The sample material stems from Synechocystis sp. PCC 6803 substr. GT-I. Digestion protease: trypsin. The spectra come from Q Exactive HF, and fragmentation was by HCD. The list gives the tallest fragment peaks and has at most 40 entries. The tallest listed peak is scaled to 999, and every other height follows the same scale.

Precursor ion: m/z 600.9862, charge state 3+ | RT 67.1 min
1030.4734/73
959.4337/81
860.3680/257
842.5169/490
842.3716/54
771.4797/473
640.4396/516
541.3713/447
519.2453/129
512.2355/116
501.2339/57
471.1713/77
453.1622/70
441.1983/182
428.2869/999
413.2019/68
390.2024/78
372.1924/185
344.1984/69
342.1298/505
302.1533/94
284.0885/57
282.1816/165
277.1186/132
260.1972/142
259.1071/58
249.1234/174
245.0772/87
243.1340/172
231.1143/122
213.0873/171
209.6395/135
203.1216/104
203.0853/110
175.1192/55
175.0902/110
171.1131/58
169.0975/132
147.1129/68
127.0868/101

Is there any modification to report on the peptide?
None to report.

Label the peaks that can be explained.
y1 at 147.1129 | PA internal at 169.0975 | VA internal at 171.1131 | AM-CO internal at 175.0902 | AM internal at 203.0853 | MV-CO internal at 203.1216 | PD internal at 213.0873 | MV internal at 231.1143 | LE internal at 243.1340 | DE internal at 245.0772 | a2 at 249.1234 | b2-H2O at 259.1071 | y2 at 260.1972 | b2 at 277.1186 | LPA internal at 282.1816 | VAM internal at 302.1533 | EPD internal at 342.1298 | MVL internal at 344.1984 | b3-H2O at 372.1924 | b3 at 390.2024 | y4 at 428.2869 | PDEV internal at 441.1983 | EPDE internal at 471.1713 | b4-H2O at 501.2339 | PDEVA internal at 512.2355 | b4 at 519.2453 | y5 at 541.3713 | y6 at 640.4396 | y7 at 771.4797 | y8 at 842.5169 | b7 at 860.3680 | b8 at 959.4337 | b9 at 1030.4734

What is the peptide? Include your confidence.
EFLEPDEVAMVLPALK
Confidence: almost certain

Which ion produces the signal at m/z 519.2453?
m/z 519.2453 corresponds to b4, i.e. the first 4 residues (EFLE), charge 1+.

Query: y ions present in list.
y1, y2, y4, y5, y6, y7 and y8.

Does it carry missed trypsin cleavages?
None.